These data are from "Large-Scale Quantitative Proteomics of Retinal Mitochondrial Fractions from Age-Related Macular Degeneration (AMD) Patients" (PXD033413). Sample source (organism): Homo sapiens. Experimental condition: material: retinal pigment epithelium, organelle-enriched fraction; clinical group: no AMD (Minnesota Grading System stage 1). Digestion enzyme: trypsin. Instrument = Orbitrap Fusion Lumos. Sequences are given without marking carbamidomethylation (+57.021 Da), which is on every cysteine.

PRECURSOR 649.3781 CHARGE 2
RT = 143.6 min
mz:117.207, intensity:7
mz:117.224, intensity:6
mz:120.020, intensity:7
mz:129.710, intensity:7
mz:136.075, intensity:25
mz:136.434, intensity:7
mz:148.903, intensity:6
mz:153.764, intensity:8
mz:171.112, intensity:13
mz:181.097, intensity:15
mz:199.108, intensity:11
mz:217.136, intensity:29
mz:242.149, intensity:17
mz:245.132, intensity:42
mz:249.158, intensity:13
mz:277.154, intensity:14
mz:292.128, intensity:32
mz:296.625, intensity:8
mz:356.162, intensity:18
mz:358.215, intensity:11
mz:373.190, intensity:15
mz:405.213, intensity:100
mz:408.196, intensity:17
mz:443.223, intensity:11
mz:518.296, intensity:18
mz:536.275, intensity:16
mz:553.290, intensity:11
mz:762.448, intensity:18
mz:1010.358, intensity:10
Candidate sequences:
  IYQLLAKASYK (confidence 0.85)
  another sequence or form (confidence 0.15)
Molecular formula: C62H100N14O16 | Theoretical neutral mass: 1296.7442 Da | Share of listed intensity explained: 37% | Bonds covered: 3 of 10 | Neutral mass: 1296.742 Da | Stretches of unproven order: I1-Y2, L5-K11
Ions assigned: 136.08 (Y immonium); 249.16 (a(2)); 277.15 (b(2)); 405.21 (b(3)); 518.30 (b(4)); 762.45 (y(7)-H2O)